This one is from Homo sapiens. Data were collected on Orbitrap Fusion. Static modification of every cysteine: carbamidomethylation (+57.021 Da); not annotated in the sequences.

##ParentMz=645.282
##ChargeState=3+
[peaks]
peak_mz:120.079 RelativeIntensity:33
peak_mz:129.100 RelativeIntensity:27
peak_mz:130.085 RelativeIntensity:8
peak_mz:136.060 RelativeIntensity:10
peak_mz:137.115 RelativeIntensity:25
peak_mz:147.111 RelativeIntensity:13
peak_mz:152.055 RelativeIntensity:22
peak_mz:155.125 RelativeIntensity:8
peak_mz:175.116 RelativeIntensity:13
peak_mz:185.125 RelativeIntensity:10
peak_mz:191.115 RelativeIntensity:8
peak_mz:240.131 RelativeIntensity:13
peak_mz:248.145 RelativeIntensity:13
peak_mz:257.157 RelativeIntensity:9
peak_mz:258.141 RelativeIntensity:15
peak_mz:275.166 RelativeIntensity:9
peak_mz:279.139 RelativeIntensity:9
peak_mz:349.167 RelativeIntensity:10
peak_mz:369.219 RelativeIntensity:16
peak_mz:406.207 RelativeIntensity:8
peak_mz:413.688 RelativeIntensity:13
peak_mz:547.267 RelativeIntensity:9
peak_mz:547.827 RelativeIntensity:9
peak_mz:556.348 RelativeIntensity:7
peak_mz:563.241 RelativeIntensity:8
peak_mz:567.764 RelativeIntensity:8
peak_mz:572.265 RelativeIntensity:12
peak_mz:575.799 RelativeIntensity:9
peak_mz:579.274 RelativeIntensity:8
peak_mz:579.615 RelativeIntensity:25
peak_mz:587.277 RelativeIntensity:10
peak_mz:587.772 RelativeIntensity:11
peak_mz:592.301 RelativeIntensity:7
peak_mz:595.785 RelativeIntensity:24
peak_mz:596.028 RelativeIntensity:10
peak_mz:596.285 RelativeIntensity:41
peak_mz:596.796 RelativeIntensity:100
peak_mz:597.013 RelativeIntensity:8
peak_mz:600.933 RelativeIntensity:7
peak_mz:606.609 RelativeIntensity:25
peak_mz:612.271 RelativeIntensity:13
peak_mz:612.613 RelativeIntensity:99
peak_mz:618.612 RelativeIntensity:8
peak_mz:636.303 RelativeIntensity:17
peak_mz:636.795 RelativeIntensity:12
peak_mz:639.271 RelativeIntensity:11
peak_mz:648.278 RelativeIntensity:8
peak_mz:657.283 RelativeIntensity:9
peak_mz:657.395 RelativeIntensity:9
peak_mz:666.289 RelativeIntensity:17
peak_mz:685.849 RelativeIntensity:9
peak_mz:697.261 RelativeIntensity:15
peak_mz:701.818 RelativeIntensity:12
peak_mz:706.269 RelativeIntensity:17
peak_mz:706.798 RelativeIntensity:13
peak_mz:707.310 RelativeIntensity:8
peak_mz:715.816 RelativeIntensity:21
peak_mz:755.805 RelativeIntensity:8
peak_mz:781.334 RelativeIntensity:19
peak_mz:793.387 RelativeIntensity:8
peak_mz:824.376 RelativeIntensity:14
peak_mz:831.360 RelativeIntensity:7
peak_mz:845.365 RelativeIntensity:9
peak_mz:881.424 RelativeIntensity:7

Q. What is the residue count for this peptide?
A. It has 16 residues.

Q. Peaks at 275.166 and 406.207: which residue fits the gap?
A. The distance between the peaks is 131.041, which fits the residue mass of methionine (M), 131.040.

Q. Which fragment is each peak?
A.
ion	m/z
y1+ +K	147.111
y2+ +Q	275.166
y3+ +M	406.207
y5+ +SV	592.301
y8+ +TST	881.424
b4++	279.139
y1-H2O+	129.100
y1-NH3+	130.085
y2-H2O+	257.157
y2-NH3+	258.141
b6-H3PO4++	349.167
b7-H3PO4++	413.688
b12-H3PO4++	666.289
b12-H2O++	706.269
b13-H3PO4++	715.816
b13-H2O++	755.805
b14-H3PO4++	781.334
b15-H3PO4++	845.365
precursor-H3PO4+++	612.613
precursor-H2O+++	639.271

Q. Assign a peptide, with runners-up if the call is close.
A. ERRDAS(ph)EETSTSVMQK
Certainty: high
Not ruled out: none in contention

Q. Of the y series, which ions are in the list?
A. y1, y2, y3, y5 and y8.

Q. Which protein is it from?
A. Nonsense-mediated mRNA decay factor SMG9 (SMG9, Q9H0W8), residues 48 to 63.